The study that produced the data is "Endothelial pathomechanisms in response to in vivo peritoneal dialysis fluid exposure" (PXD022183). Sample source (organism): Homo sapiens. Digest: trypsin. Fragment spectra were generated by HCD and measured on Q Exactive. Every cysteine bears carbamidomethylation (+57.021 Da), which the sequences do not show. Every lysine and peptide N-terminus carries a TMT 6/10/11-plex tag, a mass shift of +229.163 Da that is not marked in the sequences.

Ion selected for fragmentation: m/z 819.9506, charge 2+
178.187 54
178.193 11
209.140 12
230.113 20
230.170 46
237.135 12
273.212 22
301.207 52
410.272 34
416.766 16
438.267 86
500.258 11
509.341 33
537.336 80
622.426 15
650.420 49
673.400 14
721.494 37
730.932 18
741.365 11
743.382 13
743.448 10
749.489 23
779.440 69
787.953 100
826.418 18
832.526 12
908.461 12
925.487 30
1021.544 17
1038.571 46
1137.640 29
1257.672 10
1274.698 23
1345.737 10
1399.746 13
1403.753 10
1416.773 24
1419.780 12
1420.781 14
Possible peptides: {"AHVIVM(ox)AATNRPN": 0.99}
Mods: oxidation on M6 | Molecular formula: C67[13C]4H120N21[15N]O20S | Share of listed intensity explained: 69% | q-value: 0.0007 | Peptide ends: one end was not made by the enzyme | Residues the ladder does not order: A7-T9, N10-R11, P12-N13
Annotation: 230.11 -> y2, 230.17 -> intact tag, 273.21 -> a1, 301.21 -> b1, 410.27 -> a2, 438.27 -> b2, 500.26 -> y4, 509.34 -> a3, 537.34 -> b3, 622.43 -> a4, 650.42 -> b4, 721.49 -> a5, 743.38 -> y7, 749.49 -> b5, 787.95 -> prec-CH4SO^2+, 826.42 -> y8-CH4SO, 832.53 -> b6-CH4SO, 925.49 -> y9-CH4SO, 1038.57 -> y10-CH4SO, 1137.64 -> y11-CH4SO, 1274.70 -> y12-CH4SO